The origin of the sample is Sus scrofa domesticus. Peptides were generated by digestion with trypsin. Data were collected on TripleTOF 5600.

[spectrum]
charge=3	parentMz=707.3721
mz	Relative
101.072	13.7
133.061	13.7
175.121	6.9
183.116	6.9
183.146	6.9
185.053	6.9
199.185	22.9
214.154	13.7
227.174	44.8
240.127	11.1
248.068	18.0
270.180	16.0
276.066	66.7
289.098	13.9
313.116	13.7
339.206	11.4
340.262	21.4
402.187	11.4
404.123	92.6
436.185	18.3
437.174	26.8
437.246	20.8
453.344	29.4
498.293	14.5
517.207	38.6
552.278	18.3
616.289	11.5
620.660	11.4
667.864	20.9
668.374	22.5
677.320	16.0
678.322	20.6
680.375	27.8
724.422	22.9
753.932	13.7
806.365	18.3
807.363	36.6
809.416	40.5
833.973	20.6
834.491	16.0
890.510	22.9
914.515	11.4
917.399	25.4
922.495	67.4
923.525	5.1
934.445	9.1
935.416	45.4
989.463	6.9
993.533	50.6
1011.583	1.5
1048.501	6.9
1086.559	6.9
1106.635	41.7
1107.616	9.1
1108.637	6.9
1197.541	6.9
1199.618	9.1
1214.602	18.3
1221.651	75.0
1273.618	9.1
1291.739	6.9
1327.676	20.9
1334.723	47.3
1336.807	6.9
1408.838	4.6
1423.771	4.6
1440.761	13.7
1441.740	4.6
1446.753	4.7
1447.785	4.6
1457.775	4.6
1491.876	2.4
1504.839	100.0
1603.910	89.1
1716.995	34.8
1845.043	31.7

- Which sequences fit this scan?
  - DC[Carbamidomethyl]QLVGLLDLALEKDYVR - almost certain, 99%

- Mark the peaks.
  101.072 = imm(Q) | 175.121 = y1 | 227.174 = internal LL | 248.068 = a2 | 270.180 = internal LVG | 276.066 = b2 | 289.098 = internal C[Carbamidomethyl]Q | 404.123 = b3 | 437.246 = y3 | 517.207 = b4 | 552.278 = y4 | 667.864 = y11(2+) | 680.375 = y5 | 724.422 = y12(2+) | 809.416 = y6 | 914.515 = y16-17(2+) | 922.495 = y7 | 993.533 = y8 | 1106.635 = y9 | 1221.651 = y10 | 1334.723 = y11 | 1440.761 = b13 | 1504.839 = y13 | 1603.910 = y14 | 1716.995 = y15 | 1845.043 = y16

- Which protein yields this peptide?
  Pancreatic alpha-amylase (AMY2, P00690), residues 174 to 191 (not unique: other genes encoding it, 21).

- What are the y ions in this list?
  y1, y3, y4, y5, y6, y7, y8, y9, y10, y11, y12, y13, y14, y15 and y16.